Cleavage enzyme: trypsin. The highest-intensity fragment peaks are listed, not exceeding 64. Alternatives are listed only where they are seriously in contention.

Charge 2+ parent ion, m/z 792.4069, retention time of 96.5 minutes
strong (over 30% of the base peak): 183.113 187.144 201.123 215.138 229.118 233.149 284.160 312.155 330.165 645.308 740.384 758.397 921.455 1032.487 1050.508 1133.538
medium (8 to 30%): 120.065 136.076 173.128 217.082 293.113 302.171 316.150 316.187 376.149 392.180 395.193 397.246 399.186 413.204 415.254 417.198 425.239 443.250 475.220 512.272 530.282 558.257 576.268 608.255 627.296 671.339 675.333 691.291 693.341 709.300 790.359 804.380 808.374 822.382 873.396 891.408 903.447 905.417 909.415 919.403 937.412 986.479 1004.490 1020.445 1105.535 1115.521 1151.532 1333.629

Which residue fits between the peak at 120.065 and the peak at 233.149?
The two peaks differ by 113.084; this matches leucine or isoleucine (L/I), residue mass 113.084.

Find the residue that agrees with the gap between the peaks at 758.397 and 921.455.
The gap amounts to 163.058; the matching residue is tyrosine (Y) at residue mass 163.063.

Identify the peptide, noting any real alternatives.
LDTLSDLYETVTIT (0.99)

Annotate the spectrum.
  120.07 y1+
  136.08 Y immonium
  201.12 a2+
  215.14 y2-H2O+
  217.08 DT internal
  229.12 b2+
  233.15 y2+
  293.11 YE internal
  302.17 a3+
  312.16 b3-H2O+
  316.15 LSD internal
  316.19 y3-H2O+
  330.17 b3+
  392.18 DLY internal
  415.25 y4-H2O+
  417.20 DTLS internal
  425.24 b4-H2O+
  443.25 b4+
  512.27 b5-H2O+
  530.28 b5+
  627.30 b6-H2O+
  645.31 b6+
  740.38 b7-H2O+
  758.40 b7+
  903.45 b8-H2O+
  921.46 b8+
  1032.49 b9-H2O+
  1133.54 b10-H2O+

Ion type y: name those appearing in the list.
y1 and y2.

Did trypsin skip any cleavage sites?
No, none.

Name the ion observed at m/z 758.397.
Peak at m/z 758.397, assigned b7+: the first 7 residues (LDTLSDL), charge 1+.

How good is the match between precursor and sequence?
theoretical_mz=792.4062; error=+0.9 ppm.